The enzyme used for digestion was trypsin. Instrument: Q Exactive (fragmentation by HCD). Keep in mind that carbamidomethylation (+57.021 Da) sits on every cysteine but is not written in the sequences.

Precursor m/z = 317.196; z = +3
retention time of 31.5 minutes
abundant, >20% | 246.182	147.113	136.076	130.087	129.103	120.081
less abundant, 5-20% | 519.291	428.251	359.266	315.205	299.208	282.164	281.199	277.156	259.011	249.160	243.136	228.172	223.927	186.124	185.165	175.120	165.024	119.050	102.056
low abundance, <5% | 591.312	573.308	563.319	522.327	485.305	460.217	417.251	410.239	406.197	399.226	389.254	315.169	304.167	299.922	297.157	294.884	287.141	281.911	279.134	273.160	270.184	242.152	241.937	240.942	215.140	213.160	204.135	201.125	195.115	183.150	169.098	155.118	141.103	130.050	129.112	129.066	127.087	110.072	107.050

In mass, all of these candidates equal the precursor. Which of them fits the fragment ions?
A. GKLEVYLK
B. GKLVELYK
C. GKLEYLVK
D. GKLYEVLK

Candidate C, GKLEYLVK. b and y ions with a match: 5 for A, 3 for B, 8 for C and 5 for D.

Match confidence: firm
Marked peaks:
m/z 102.056: E immonium
m/z 129.103: y1-H2O
m/z 130.087: y1-NH3
m/z 136.076: Y immonium
m/z 141.103: b3-H2O++
m/z 147.113: y1
m/z 169.098: b2-NH3
m/z 185.165: internal LV-CO
m/z 186.124: b2
m/z 213.160: internal LV
m/z 215.140: internal LE-CO
m/z 228.172: y2-H2O
m/z 243.136: internal LE
m/z 246.182: y2
m/z 249.160: internal YL-CO
m/z 277.156: internal YL
m/z 281.199: b3-H2O
m/z 299.208: b3
m/z 359.266: y3
m/z 406.197: internal LEY
m/z 410.239: b4-H2O
m/z 428.251: b4
m/z 522.327: y4
m/z 563.319: a5
m/z 573.308: b5-H2O
m/z 591.312: b5